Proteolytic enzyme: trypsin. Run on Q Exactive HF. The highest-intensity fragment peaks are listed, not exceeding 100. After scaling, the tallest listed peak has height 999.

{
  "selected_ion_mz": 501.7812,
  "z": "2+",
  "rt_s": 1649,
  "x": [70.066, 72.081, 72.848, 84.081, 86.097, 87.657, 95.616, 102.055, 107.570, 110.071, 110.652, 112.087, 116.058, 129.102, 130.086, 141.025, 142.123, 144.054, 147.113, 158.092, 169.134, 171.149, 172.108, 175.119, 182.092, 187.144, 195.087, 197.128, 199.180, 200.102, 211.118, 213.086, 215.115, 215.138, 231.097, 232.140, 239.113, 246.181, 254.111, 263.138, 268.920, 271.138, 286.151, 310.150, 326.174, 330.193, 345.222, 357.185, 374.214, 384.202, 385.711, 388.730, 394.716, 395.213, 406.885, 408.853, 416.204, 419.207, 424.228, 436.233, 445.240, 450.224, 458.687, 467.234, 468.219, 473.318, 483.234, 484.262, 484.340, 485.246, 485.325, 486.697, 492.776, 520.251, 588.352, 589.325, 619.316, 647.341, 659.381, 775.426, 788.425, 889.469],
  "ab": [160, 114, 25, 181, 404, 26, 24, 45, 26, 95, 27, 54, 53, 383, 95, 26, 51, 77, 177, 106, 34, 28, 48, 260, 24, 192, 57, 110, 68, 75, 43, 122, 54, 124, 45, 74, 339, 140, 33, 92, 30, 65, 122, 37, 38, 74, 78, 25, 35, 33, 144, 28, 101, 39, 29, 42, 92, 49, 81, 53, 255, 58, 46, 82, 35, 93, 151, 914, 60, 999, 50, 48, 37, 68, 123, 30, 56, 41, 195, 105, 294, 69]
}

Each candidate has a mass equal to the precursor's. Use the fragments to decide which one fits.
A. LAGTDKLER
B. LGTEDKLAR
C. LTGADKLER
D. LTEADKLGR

D, peptide LTEADKLGR.

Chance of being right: 99%
Fragment matches: 84.08 is immonium K-NH3 | 86.10 is immonium L/I | 102.06 is immonium E | 112.09 is immonium R-NH3 | 158.09 is y1-NH3 | 175.12 is y1 | 187.14 is a2 | 197.13 is b2-H2O | 215.12 is y2-NH3 | 215.14 is b2 | 232.14 is y2 | 326.17 is b3-H2O | 330.19 is y6(2+) | 345.22 is y3 | 385.71 is y7-H2O(2+) | 394.72 is y7(2+) | 436.23 is y8-H2O(2+) | 445.24 is y8(2+) | 473.32 is y4 | 492.78 is prec-H2O(2+) | 588.35 is y5 | 659.38 is y6 | 788.43 is y7 | 889.47 is y8